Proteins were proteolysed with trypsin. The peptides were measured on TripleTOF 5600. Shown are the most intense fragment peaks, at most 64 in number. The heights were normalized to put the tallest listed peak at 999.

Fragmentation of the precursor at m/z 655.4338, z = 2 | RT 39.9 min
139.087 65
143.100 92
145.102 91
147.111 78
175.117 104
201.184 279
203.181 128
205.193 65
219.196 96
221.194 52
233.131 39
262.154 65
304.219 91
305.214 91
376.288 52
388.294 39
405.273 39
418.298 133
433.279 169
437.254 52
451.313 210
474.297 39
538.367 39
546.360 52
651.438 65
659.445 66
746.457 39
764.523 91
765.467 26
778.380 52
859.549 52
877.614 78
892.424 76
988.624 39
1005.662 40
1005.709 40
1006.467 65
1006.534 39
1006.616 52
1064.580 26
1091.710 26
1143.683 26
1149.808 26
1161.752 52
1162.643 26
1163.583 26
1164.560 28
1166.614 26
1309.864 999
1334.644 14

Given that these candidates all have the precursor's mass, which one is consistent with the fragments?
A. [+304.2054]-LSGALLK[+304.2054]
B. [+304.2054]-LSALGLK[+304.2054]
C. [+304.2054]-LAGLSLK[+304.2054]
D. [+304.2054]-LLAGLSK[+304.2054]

C ([+304.2054]-LAGLSLK[+304.2054]). Matching b and y ions: 4 for A, 4 for B, 8 for C and 5 for D.

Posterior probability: 95%
Assigned peaks:
m/z 451.31: y1 +K[+304.2054]
m/z 651.44: y3 +SL
m/z 764.52: y4 +L
m/z 418.30: b1 +[+304.2054]-L
m/z 546.36: b3 +AG
m/z 659.45: b4 +L
m/z 746.46: b5 +S
m/z 859.55: b6 +L
m/z 1309.86: parent
m/z 305.21: cleaved tag